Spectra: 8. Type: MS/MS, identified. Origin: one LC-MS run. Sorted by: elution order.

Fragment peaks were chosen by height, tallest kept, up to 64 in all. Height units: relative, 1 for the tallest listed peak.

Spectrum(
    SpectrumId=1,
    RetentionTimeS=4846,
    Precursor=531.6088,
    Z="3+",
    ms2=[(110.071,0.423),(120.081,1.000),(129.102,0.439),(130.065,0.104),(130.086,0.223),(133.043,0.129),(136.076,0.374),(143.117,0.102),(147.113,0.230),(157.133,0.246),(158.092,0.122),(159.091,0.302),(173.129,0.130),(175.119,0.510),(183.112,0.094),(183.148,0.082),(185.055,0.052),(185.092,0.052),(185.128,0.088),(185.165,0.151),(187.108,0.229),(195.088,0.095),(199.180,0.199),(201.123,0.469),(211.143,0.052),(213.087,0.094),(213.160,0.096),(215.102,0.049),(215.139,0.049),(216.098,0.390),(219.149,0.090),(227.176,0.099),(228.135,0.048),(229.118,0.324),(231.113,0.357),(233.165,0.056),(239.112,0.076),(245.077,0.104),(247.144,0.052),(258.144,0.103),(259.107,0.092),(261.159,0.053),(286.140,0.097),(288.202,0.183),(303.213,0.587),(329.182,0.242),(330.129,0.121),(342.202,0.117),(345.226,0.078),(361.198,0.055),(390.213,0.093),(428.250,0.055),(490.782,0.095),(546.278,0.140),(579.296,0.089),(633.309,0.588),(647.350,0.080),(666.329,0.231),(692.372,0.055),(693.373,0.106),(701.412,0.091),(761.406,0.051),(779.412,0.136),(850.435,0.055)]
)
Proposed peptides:
- [Gln->pyro-Glu]-QFDVDILISGHTHK (90%)
Ion assignments:
147.11 y1+ +K
579.30 y5+
666.33 y6+ +S
779.41 y7+ +I
390.21 y7++
259.11 b2+ +[Gln->pyro-Glu]-QF
129.10 y1-H2O+
130.09 y1-NH3+
761.41 y7-H2O+
231.11 a2+
258.14 int(ISG)
330.13 int(DVD)
342.20 int(DIL)
110.07 H immonium
120.08 F immonium

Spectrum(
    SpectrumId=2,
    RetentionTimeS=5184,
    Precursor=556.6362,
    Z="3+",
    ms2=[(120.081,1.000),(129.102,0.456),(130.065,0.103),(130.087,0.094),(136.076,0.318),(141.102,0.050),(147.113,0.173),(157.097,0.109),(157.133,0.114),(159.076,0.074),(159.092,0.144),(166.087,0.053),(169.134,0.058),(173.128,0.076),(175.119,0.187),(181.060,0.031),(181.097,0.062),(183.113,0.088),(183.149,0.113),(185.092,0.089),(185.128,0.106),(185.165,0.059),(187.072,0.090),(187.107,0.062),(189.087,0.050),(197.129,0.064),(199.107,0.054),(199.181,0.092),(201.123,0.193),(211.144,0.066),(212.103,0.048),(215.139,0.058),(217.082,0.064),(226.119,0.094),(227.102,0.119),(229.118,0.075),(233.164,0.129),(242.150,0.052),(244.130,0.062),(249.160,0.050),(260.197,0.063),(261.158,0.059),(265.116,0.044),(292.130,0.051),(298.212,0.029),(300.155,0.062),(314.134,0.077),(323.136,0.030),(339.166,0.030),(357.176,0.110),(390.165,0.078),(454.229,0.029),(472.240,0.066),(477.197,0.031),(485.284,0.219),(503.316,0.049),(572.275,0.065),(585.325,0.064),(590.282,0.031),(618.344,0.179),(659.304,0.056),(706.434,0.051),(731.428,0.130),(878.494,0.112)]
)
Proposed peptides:
- SPEYLSLFIDDKLK (99%)
Ion assignments:
147.11 y1+ +K
260.20 y2+ +L
503.32 y4+ +DK
618.34 y5+ +D
731.43 y6+ +I
878.49 y7+ +F
185.09 b2+ +SP
314.13 b3+ +E
477.20 b4+ +Y
590.28 b5+ +L
129.10 y1-H2O+
130.09 y1-NH3+
572.28 b5-H2O+
659.30 b6-H2O+
157.10 a2+
390.17 int(PEY)
472.24 int(IDDK)
120.08 F immonium
136.08 Y immonium

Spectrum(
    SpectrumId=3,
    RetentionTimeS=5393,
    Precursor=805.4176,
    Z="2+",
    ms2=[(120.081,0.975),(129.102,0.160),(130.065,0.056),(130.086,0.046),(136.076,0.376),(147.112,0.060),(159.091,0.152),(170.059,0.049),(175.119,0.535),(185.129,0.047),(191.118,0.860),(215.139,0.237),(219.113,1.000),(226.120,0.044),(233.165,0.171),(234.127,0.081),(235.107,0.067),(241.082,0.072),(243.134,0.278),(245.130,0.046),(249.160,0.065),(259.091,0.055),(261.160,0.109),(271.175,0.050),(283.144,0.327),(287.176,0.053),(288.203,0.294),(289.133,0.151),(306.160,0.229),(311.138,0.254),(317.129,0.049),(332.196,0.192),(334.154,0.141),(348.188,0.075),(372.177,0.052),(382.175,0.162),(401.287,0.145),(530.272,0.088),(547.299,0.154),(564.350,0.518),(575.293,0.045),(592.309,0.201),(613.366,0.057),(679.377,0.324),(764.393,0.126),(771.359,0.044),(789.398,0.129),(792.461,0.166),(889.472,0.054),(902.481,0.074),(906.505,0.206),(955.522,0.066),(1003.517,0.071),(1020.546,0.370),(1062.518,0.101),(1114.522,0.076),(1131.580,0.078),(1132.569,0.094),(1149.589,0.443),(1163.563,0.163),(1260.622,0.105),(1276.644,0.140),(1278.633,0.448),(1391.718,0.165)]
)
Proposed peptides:
- AFLEENNLDYIIR (99%)
Ion assignments:
175.12 y1+ +R
288.20 y2+ +I
401.29 y3+ +I
564.35 y4+ +Y
679.38 y5+ +D
792.46 y6+ +L
906.51 y7+ +N
1020.55 y8+ +N
1149.59 y9+ +E
575.29 y9++
1278.63 y10+ +E
1391.72 y11+ +L
219.11 b2+ +AF
332.20 b3+ +L
271.18 y2-NH3+
889.47 y7-NH3+
1003.52 y8-NH3+
1131.58 y9-H2O+
1132.57 y9-NH3+
1260.62 y10-H2O+
191.12 a2+
215.14 int(LE-CO)
233.17 int(FL-CO)
241.08 int(EE-H2O)
243.13 int(LE)
259.09 int(EE)
261.16 int(FL)
372.18 int(LEE)
120.08 F immonium
136.08 Y immonium

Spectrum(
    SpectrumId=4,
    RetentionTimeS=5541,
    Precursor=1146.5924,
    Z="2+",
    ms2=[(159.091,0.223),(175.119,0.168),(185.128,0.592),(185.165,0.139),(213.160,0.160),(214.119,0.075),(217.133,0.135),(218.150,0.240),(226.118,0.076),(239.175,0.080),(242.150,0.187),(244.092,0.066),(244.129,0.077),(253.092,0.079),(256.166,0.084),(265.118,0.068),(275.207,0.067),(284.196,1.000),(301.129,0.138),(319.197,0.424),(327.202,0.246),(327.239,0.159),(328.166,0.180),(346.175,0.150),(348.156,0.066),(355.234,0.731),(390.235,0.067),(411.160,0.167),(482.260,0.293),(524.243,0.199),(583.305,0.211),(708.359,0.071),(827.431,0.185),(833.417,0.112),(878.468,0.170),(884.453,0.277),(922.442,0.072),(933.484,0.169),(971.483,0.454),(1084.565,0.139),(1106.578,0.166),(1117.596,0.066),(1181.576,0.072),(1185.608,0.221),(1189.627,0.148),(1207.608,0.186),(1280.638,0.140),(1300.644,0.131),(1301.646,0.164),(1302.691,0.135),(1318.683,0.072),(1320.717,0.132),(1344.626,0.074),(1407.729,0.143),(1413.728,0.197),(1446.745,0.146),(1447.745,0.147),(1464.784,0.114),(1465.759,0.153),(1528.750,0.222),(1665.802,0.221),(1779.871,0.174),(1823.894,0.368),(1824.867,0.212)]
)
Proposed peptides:
- ALVAIGTHDLDTLSGPFTYTAK via the M+1 peak (90%)
Ion assignments:
218.15 y2+ +AK
319.20 y3+ +T
482.26 y4+ +Y
583.31 y5+ +T
827.43 y7+ +PF
884.45 y8+ +G
971.48 y9+ +S
1084.57 y10+ +L
1185.61 y11+ +T
1300.64 y12+ +D
1413.73 y13+ +L
1528.75 y14+ +D
1665.80 y15+ +H
833.42 y15++
1823.89 y17+ +GT
185.13 b2+ +AL
284.20 b3+ +V
355.23 b4+ +A
878.47 b9+
1106.58 b11+ +LD
1320.72 b13+ +TL
1407.73 b14+ +S
1464.78 b15+ +G
1189.63 b12-H2O+
1302.69 b13-H2O+
1446.75 b15-H2O+
327.24 a4+
185.17 int(LV-CO)
213.16 int(LV)
242.15 int(AIG)
253.09 int(HD)
265.12 int(TY)
328.17 int(PFT-H2O)
346.18 int(PFT)
411.16 int(GTHD)
1301.65 y12+ isotope
1447.75 b15-H2O+ isotope

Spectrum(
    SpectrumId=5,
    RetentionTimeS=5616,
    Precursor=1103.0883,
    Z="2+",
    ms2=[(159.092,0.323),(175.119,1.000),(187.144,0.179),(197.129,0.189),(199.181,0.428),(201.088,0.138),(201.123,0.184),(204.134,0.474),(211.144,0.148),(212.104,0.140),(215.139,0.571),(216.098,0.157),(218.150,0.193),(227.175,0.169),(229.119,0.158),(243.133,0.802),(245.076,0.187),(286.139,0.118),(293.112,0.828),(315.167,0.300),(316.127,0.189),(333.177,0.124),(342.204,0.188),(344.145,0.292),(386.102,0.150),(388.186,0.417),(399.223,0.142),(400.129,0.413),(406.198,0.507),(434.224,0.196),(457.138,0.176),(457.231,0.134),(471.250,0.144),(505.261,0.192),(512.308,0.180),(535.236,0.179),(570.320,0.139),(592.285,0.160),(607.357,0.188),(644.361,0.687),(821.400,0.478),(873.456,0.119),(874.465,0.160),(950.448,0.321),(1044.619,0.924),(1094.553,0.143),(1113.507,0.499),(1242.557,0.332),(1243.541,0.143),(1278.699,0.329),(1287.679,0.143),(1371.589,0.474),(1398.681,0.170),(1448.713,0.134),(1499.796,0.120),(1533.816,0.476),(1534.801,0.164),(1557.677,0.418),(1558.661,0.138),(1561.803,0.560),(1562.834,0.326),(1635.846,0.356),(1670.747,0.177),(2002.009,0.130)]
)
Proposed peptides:
- LIDEVIEDTRYTLPLTEGK (99%)
Ion assignments:
204.13 y2+ +GK
333.18 y3+ +E
434.22 y4+ +T
644.36 y6+ +PL
1278.70 y11+
1635.85 y14+ +IED
227.18 b2+ +LI
342.20 b3+ +D
471.25 b4+ +E
570.32 b5+ +V
1448.71 b12+
1561.80 b13+ +L
2002.01 b17+
315.17 y3-H2O+
199.18 a2+
1533.82 a13+
1094.55 precursor-NH3++
344.15 int(DEV)
457.23 int(IDEV)
Further peaks fit a co-eluting peptide: ELYELWEEYETQSSAEAK, 2+, precursor 1103.00. Ions: y2+ 218.15, b2+ 243.13, b3+ 406.20, y5+ 505.26, b4+ 535.24, y8+ 821.40, y9+ 950.45, y10+ 1113.51, y12+ 1371.59, y13+ 1557.68, y14+ 1670.75

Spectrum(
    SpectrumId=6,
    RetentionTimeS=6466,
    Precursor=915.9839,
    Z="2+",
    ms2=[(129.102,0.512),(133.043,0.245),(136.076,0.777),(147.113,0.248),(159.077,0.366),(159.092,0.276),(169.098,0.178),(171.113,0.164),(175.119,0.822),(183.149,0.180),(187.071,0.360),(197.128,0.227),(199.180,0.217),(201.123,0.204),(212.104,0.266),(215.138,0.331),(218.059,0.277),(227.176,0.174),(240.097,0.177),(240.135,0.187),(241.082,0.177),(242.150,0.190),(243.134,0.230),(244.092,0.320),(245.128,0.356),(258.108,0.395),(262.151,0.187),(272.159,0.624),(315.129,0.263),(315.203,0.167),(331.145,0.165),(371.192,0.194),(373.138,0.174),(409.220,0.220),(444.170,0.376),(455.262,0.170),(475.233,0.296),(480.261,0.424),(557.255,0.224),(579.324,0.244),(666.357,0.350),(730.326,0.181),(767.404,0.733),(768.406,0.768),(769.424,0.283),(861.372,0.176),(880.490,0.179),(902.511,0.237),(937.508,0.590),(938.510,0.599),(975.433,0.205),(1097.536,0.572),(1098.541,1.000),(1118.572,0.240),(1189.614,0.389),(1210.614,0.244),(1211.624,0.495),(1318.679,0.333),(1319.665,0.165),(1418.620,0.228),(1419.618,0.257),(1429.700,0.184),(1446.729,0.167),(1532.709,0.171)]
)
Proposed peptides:
- SALLQEATDC[Carbamidomethyl]LILLDR (99%)
Ion assignments:
175.12 y1+ +R
902.51 y7+
1118.57 y9+ +TD
1189.61 y10+ +A
1318.68 y11+ +E
1446.73 y12+ +Q
159.08 b2+ +SA
272.16 b3+ +L
1429.70 y12-NH3+
133.04 C(cam) immonium

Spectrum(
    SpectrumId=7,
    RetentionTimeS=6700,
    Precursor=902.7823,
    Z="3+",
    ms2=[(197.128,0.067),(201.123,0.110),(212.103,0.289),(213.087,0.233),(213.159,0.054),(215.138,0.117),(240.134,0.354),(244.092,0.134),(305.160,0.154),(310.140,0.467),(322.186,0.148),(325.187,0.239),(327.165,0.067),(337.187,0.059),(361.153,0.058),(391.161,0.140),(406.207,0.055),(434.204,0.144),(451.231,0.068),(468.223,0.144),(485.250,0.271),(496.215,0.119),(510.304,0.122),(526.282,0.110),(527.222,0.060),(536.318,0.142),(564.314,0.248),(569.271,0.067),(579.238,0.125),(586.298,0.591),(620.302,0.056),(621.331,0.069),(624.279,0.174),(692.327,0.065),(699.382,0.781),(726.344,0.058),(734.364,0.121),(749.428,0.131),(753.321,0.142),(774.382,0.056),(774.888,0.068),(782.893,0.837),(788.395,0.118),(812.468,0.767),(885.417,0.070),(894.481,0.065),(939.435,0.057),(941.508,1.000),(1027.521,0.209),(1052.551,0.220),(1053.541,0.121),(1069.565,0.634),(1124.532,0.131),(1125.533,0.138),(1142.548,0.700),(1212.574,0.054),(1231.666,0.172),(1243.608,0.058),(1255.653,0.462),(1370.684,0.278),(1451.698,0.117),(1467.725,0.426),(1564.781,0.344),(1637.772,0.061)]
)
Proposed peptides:
- [Gln->pyro-Glu]-QKPNLGKYDDPPDWQEILTYFR (99%)
Ion assignments:
322.19 y2+ +FR
485.25 y3+ +Y
586.30 y4+ +T
699.38 y5+ +L
812.47 y6+ +I
941.51 y7+ +E
1069.57 y8+ +Q
1255.65 y9+ +W
1370.68 y10+ +D
1467.73 y11+ +P
734.36 y11++
1564.78 y12+ +P
782.89 y12++
240.13 b2+ +[Gln->pyro-Glu]-QK
337.19 b3+ +P
451.23 b4+ +N
564.31 b5+ +L
621.33 b6+ +G
749.43 b7+ +K
1027.52 b9+ +YD
1142.55 b10+ +D
620.30 b11++ +P
726.34 b13++ +PD
1637.77 b14+ +W
305.16 y2-NH3+
468.22 y3-NH3+
569.27 y4-NH3+
1052.55 y8-NH3+
526.28 y8-H2O++
774.38 y12-NH3++
434.20 b4-NH3+
894.48 b8-H2O+
1124.53 b10-H2O+
1125.53 b10-NH3+
536.32 a5+
197.13 int(LT-H2O)
212.10 int(PN)
213.09 int(DP)
215.14 int(LT)
310.14 int(DPP)
325.19 int(PNL)
510.30 int(PNLGK)
527.22 int(PDWQ)
624.28 int(PPDWQ)
753.32 int(PPDWQE)
774.89 y12-NH3++ isotope

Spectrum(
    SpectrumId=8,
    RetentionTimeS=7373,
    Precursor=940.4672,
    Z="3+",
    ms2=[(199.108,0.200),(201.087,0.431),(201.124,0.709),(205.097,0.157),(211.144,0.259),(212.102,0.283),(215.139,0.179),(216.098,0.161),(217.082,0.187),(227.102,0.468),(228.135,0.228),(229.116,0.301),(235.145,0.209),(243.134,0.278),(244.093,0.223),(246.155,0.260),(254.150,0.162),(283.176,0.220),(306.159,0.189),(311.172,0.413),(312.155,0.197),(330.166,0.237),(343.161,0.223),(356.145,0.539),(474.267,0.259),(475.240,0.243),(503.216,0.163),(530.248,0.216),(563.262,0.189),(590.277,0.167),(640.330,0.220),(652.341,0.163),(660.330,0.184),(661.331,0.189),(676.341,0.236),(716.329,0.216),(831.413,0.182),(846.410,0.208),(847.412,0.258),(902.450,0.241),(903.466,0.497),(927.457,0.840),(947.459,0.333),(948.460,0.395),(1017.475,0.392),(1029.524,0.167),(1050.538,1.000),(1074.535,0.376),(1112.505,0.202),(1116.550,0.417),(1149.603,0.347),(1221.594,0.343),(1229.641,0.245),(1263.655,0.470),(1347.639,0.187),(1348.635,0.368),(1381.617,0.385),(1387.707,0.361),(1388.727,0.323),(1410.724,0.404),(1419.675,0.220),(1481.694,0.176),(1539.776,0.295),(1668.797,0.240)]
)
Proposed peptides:
- ILC[Carbamidomethyl]NLC[Carbamidomethyl]GVVPGGVVC[Carbamidomethyl]FFPSYEYLR (90%)
Ion assignments:
927.46 y7+
1074.54 y8+ +F
1221.59 y9+ +F
1381.62 y10+ +C[Carbamidomethyl]
847.41 y14++
1029.52 b9+

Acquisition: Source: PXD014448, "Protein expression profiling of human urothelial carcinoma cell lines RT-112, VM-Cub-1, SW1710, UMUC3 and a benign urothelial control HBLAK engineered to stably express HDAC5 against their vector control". Sample organism: Homo sapiens. Sample conditions: strain: UM-UC-3; material: cultured cells; genotype: empty vector control; health: urothelial carcinoma; medium: DMEM GlutaMAX with 10% fetal calf serum. The digest was prepared with trypsin. Precursors were fragmented using HCD; instrument: Q Exactive.